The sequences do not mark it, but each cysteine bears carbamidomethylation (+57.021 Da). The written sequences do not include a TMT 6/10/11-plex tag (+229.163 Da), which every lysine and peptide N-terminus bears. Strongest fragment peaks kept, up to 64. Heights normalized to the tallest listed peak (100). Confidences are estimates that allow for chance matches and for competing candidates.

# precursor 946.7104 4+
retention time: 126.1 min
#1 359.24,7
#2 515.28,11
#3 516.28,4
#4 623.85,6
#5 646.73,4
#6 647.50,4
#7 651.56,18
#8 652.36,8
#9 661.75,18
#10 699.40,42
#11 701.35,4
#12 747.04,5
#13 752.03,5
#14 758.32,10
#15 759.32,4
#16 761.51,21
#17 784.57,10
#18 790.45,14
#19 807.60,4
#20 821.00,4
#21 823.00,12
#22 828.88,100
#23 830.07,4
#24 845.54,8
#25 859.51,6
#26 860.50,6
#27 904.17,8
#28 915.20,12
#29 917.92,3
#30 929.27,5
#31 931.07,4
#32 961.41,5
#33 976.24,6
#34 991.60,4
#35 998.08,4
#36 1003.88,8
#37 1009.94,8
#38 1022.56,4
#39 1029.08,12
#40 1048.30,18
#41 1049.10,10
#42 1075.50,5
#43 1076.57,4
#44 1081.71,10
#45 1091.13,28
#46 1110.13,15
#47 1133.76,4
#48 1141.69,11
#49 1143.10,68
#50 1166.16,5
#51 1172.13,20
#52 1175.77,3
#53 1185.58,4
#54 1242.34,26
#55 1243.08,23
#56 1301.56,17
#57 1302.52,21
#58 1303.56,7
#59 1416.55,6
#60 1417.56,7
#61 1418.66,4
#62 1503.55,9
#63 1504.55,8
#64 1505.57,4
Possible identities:
1. KQEVPHDGPM(+15.99)CDLLWSDPEDTTGWGVSPR: 0.99
PTMs: oxidation on M10
Chemical formula: C159[13C]8H253N41[15N]2O53S2
Theoretical neutral mass: 3782.8074 Da
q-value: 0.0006
From protein: Serine/threonine-protein phosphatase 4 catalytic subunit (PPP4C, P60510)
Residues: 183-211
Taxon: Homo sapiens
Residues the ladder does not order: K1-D7, G8-L13, P18-E19, D20-T21, G25-V26, S27-R29
Peak labels:
#1 359.24,7 [y3+]
#2 515.28,11 [y5+]
#3 516.28,4 [y5+ isotope]
#4 623.85,6 [unknown]
#5 646.73,4 [b7++]
#6 647.50,4 [unknown]
#7 651.56,18 [y12++]
#8 652.36,8 [unknown]
#9 661.75,18 [unknown]
#10 699.40,42 [b14+++]
#11 701.35,4 [y6+]
#12 747.04,5 [unknown]
#13 752.03,5 [unknown]
#14 758.32,10 [y7+]
#15 759.32,4 [y7+ isotope]
#16 761.51,21 [unknown]
#17 784.57,10 [unknown]
#18 790.45,14 [b16+++]
#19 807.60,4 [unknown]
#20 821.00,4 [unknown]
#21 823.00,12 [unknown]
#22 828.88,100 [b17+++]
#23 830.07,4 [unknown]
#24 845.54,8 [y15++]
#25 859.51,6 [y8+]
#26 860.50,6 [unknown]
#27 904.17,8 [b19+++]
#28 915.20,12 [unknown]
#29 917.92,3 [unknown]
#30 929.27,5 [unknown]
#31 931.07,4 [unknown]
#32 961.41,5 [unknown]
#33 976.24,6 [unknown]
#34 991.60,4 [b13++]
#35 998.08,4 [unknown]
#36 1003.88,8 [unknown]
#37 1009.94,8 [unknown]
#38 1022.56,4 [b5-H2O+]
#39 1029.08,12 [unknown]
#40 1048.30,18 [b14++]
#41 1049.10,10 [unknown]
#42 1075.50,5 [y10+]
#43 1076.57,4 [y10+ isotope]
#44 1081.71,10 [unknown]
#45 1091.13,28 [unknown]
#46 1110.13,15 [unknown]
#47 1133.76,4 [unknown]
#48 1141.69,11 [unknown]
#49 1143.10,68 [unknown]
#50 1166.16,5 [unknown]
#51 1172.13,20 [unknown]
#52 1175.77,3 [unknown]
#53 1185.58,4 [unknown]
#54 1242.34,26 [b17++]
#55 1243.08,23 [unknown]
#56 1301.56,17 [y12+]
#57 1302.52,21 [unknown]
#58 1303.56,7 [unknown]
#59 1416.55,6 [y13+]
#60 1417.56,7 [unknown]
#61 1418.66,4 [unknown]
#62 1503.55,9 [y14+]
#63 1504.55,8 [y14+ isotope]
#64 1505.57,4 [unknown]

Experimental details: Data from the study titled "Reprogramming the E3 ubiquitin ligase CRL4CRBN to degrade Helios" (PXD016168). The sample under study is from Homo sapiens. The sample: run type: fraction series; strain: Jurkat; material: cells; health: T-cell acute lymphoblastic leukemia cell line; time: 4 hours; tmt channels: vehicle (DMSO) x3, ALV1 1 µM, ALV2 1 µM; fraction: 4. Digestion enzyme: trypsin. The fragmentation method was CID, and the measurements were made on Orbitrap Fusion Lumos. Fragment m/z values are accurate only to about 0.5.